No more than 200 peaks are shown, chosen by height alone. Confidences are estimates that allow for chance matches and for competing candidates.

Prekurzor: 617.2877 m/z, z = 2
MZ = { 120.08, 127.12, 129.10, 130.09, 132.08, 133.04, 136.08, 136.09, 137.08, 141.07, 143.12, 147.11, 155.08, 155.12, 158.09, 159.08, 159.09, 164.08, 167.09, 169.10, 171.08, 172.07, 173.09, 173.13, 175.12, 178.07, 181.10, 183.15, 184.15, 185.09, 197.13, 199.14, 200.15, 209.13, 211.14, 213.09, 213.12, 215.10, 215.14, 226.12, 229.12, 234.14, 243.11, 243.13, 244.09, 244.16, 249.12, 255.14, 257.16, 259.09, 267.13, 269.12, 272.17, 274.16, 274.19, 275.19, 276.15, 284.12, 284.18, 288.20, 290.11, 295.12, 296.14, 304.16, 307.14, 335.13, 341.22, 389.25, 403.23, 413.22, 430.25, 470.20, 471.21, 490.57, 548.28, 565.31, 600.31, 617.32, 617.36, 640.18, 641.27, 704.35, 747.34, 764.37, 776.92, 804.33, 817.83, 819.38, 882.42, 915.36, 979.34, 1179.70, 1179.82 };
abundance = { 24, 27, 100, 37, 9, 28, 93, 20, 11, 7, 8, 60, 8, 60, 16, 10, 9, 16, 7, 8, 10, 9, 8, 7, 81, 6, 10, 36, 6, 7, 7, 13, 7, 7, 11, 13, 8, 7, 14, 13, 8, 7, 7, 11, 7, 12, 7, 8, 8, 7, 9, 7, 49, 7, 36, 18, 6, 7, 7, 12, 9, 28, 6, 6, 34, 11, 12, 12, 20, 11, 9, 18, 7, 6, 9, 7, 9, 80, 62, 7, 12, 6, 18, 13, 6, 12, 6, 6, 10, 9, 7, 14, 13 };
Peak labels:
y1 +K	147.11
y2 +C[+57.0215]	307.14
y3 +Y	470.20
y5 +GN	641.27
y6 +Y	804.33
b1 +[+26.0157]-K	155.12
b3 +FQ	430.25
b6 +YGN	764.37
y1-H2O	129.10
y1-NH3	130.09
y2-NH3	290.11
y7-NH3	915.36
b2-H2O	284.18
b3-NH3	413.22
b6-NH3	747.34
a1	127.12
a2	274.19
int YGN	335.13
immonium F	120.08
immonium C(cam)	133.04
immonium Y	136.08
immonium Y isotope	137.08
y3 isotope	471.21
Assignment: [+26.0157]-KFQYGNYC[+57.0215]K, fairly confident
Mods: an acetaldehyde adduct on the N-terminus and carbamidomethylation on C8
Calculated mass: 1232.5648 Da
Precursor error: -3.2 ppm
Intensity explained: 41%
Organism: Homo sapiens
Neutral mass: 1232.561 Da
Residues the ladder does not order: F2-Q3, G5-N6

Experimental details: Organism: Homo sapiens. Recorded for this sample: strain: OCI-AML5; material: cells. The digestion used trypsin. Spectra from Q Exactive HF, fragmentation method HCD.